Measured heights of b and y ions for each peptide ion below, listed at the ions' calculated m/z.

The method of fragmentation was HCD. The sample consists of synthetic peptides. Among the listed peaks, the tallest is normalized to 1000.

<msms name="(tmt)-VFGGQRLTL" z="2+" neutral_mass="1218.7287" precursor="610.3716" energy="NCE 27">
<mz_values>329.239 891.505 437.758 544.824 476.307 744.436 233.150 494.301 533.328 590.350 718.409 132.102</mz_values>
<intensity_values>1000 678 609 448 287 230 218 195 103 80 80 46</intensity_values>
<ann>"b1" "y8" "b6++" "b8++" "b2" "y7" "y2" "b7++" "b3" "b4" "b5" "y1"</ann>
</msms>

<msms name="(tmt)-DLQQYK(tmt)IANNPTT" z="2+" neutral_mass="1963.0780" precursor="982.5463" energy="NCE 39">
<mz_values>345.197 617.863 586.340 458.281 714.398 318.166 674.405 823.967 766.945 877.462 221.113 709.924 1234.720 120.066 432.209 872.493 1347.804 1418.841 1532.884</mz_values>
<intensity_values>1000 510 350 310 310 200 180 170 160 160 110 100 70 20 20 20 20 10 10</intensity_values>
<ann>"b1" "b6++" "b3" "b2" "b4" "y3" "b7++" "b10++" "b9++" "b5" "y2" "b8++" "b6" "y1" "y4" "b11++" "b7" "b8" "b9"</ann>
</msms>

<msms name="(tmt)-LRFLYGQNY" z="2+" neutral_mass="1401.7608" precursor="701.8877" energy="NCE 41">
<mz_values>979.593 554.329 182.081 922.571 343.254 490.300 499.355 759.508 1107.651 461.789 380.258 646.424 296.124 611.351 1060.521 1221.694</mz_values>
<intensity_values>1000 742 613 613 516 452 419 387 387 323 290 258 194 194 129 97</intensity_values>
<ann>"b6" "b7++" "y1" "b5" "b1" "b6++" "b2" "b4" "b7" "b5++" "b4++" "b3" "y2" "b8++" "y8" "b8"</ann>
</msms>

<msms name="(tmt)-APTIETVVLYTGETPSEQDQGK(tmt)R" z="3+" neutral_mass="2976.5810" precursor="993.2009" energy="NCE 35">
<mz_values>301.207 1273.670 941.551 1040.619 842.482 359.232 741.434 717.457 175.119 637.339 612.392 1560.781 1153.703 1374.718 499.308 912.950 1661.829 687.862 960.542 969.492 1824.893 1019.026 831.418 780.894 1503.760 1603.878 480.775 1339.198</mz_values>
<intensity_values>1000 990 860 840 710 660 650 520 510 490 410 380 370 330 280 270 270 260 260 210 190 180 160 130 130 130 110 110</intensity_values>
<ann>"b1" "y9" "b7" "b8" "b6" "y4++" "b5" "y4" "y1" "y9++" "b4" "y12" "b9" "y10" "b3" "y14++" "y13" "y10++" "y6" "y15++" "y14" "y16++" "y13++" "y12++" "y11" "b13" "y6++" "y22++"</ann>
</msms>

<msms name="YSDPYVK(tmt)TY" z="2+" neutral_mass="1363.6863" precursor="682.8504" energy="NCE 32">
<mz_values>640.387 999.571 739.455 902.518 500.289 1114.598 366.130 182.081 283.129 1201.630 251.103 463.182 592.313 626.246 725.314 541.790 1082.572</mz_values>
<intensity_values>1000 830 690 430 310 150 130 110 80 70 60 50 50 50 30 20 20</intensity_values>
<ann>"y3" "y6" "y4" "y5" "y6++" "y7" "b3" "y1" "y2" "y8" "b2" "b4" "b8++" "b5" "b6" "b7++" "b7"</ann>
</msms>

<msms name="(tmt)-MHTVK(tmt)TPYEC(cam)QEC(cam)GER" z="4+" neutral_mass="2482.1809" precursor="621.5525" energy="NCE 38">
<mz_values>578.849 528.325 521.214 650.256 300.162 386.235 498.270 175.119 352.553 249.638 778.315 361.183 773.429 938.345 708.907 361.211 515.955 418.586 472.941 599.317 1067.388 349.696 569.298 304.162 698.386 469.676 853.444 1230.451 893.409 1327.504 627.376 611.985 664.256 917.473 942.943 181.095 389.661</mz_values>
<intensity_values>1000 917 865 677 646 521 500 448 427 354 344 333 323 312 271 240 229 188 188 188 146 83 83 62 62 52 52 52 42 42 31 21 21 21 21 10 10</intensity_values>
<ann>"b6++" "b5++" "y4" "y5" "b3++" "b6+++" "b2" "y1" "b5+++" "b2++" "y6" "y3" "b9++" "y7" "b8++" "b1" "b9+++" "b7+++" "b8+++" "b3" "y8" "b4++" "b10+++" "y2" "b4" "y7++" "b10++" "y9" "y12++" "y10" "b7++" "b11+++" "y10++" "b11++" "y13++" "y3++" "y6++"</ann>
</msms>

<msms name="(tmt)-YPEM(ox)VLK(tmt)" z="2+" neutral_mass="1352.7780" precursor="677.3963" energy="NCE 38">
<mz_values>393.234 376.276 489.360 588.428 619.329 961.559 481.283 735.464 490.286 766.364 865.433 978.517 864.506</mz_values>
<intensity_values>1000 350 260 130 130 130 50 30 20 20 20 20 10</intensity_values>
<ann>"b1" "y1" "y2" "y3" "b3" "y6" "y6++" "y4" "b2" "b4" "b5" "b6" "y5"</ann>
</msms>

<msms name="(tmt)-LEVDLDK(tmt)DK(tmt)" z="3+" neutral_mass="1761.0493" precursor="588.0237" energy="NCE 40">
<mz_values>376.276 686.392 424.784 472.297 538.839 914.503 343.254 491.303 693.898 710.408 571.365 645.887 596.353 799.476 963.588 1191.698 482.297 848.561 636.384 1076.672 1290.767 1419.810</mz_values>
<intensity_values>1000 860 850 660 530 510 400 260 230 210 180 180 120 120 70 70 60 60 40 30 30 20</intensity_values>
<ann>"y1" "b4" "y3++" "b2" "y5++" "b6" "b1" "y2" "b8++" "y8++" "b3" "y7++" "y6++" "b5" "y4" "y6" "y4++" "y3" "b7++" "y5" "y7" "y8"</ann>
</msms>

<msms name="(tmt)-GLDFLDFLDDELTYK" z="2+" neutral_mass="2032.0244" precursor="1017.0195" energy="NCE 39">
<mz_values>890.482 515.303 662.371 1037.551 147.113 310.176 775.455 1380.688 411.224 287.192 400.276 1265.661 1150.635 1509.731 524.308 653.350 768.377</mz_values>
<intensity_values>1000 560 350 310 190 190 190 140 110 80 80 80 70 70 30 20 20</intensity_values>
<ann>"b6" "b3" "b4" "b7" "y1" "y2" "b5" "b10" "y3" "b1" "b2" "b9" "b8" "b11" "y4" "y5" "y6"</ann>
</msms>

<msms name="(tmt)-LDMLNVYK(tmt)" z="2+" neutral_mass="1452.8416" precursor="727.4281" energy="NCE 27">
<mz_values>458.281 996.575 376.276 539.339 343.254 752.450 702.406 589.322 915.517 1111.602 816.449 865.534 638.407 1078.580</mz_values>
<intensity_values>1000 460 450 420 400 390 320 260 240 230 200 180 160 160</intensity_values>
<ann>"b2" "y6" "y1" "y2" "b1" "y4" "b4" "b3" "b6" "y7" "b5" "y5" "y3" "b7"</ann>
</msms>

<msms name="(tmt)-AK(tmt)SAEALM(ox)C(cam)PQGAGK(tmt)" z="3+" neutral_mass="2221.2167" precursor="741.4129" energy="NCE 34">
<mz_values>786.467 561.356 565.353 508.811 638.870 393.737 433.297 473.292 718.886 504.334 689.414 946.498 1016.614 473.753 1129.698 376.276 945.577 831.441 408.771 1276.734 345.211 859.952 301.207 373.252 547.270 658.465 745.497 816.534 329.736 895.471 1093.533 767.412 1436.764</mz_values>
<intensity_values>1000 920 840 710 600 500 460 370 370 260 190 180 150 140 140 110 110 80 70 50 40 40 30 30 30 30 30 30 20 20 20 10 10</intensity_values>
<ann>"y6" "y4" "b7++" "b6++" "b8++" "y6++" "y2" "b5++" "b9++" "y3" "y5" "y7" "b6" "y7++" "b7" "y1" "b5" "b11++" "b4++" "b8" "y5++" "b12++" "b1" "b3++" "y8++" "b2" "b3" "b4" "b2++" "b13++" "y8" "b10++" "b9"</ann>
</msms>

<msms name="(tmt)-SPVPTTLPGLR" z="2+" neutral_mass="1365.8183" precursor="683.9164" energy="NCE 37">
<mz_values>1050.631 317.202 854.509 513.323 175.119 442.277 812.472 925.556 427.758 656.409 711.424 953.578 555.361 757.457 1079.630 288.203 414.255 345.224</mz_values>
<intensity_values>1000 850 720 510 320 240 230 190 70 70 70 70 60 60 60 40 40 10</intensity_values>
<ann>"y10" "b1" "y8" "b3" "y1" "y4" "b6" "b7" "y8++" "y6" "b5" "y9" "y5" "y7" "b9" "y2" "b2" "y3"</ann>
</msms>

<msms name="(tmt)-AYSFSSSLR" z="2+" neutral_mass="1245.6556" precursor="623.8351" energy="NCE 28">
<mz_values>175.119 301.207 959.467 946.463 464.271 698.371 783.400 785.403 551.303 1072.551 872.435 288.203 549.299 696.367 375.235</mz_values>
<intensity_values>1000 590 290 260 240 200 200 180 170 160 140 90 90 90 50</intensity_values>
<ann>"y1" "b1" "b7" "y8" "b2" "b4" "y7" "b5" "b3" "b8" "b6" "y2" "y5" "y6" "y3"</ann>
</msms>